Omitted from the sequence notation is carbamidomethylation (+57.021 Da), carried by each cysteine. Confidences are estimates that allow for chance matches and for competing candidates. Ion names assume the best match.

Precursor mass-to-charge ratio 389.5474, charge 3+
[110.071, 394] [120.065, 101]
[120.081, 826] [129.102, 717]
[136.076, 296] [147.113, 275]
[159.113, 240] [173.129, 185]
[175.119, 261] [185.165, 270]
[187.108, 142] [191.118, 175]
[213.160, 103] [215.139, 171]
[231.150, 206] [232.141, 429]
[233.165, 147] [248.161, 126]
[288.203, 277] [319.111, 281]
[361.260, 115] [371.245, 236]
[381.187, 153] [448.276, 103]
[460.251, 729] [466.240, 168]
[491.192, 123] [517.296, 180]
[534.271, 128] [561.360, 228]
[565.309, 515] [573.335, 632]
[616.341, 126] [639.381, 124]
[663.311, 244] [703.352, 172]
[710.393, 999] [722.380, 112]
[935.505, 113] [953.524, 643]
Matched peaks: 710.393 -> y6; 460.251 -> y4; 953.524 -> y9; 573.335 -> y5; 232.141 -> y2; 110.071 -> immonium H; 175.119 -> y1; 381.187 -> int(GSVH)
Peptide: GGVGSVHILDGR
Confidence: very strong
Modifications: none; Formula: C49H83N17O16; Precursor error: +0.0 ppm; Matched intensity: 37%; Precursor neutral mass: 1165.620 Da; Specificity: one end was not made by the enzyme; Stretches of unproven order: G1-V3, G4-V6, L9-D10

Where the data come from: Protease used: trypsin. Tandem mass spectra were obtained on Orbitrap Exploris 480.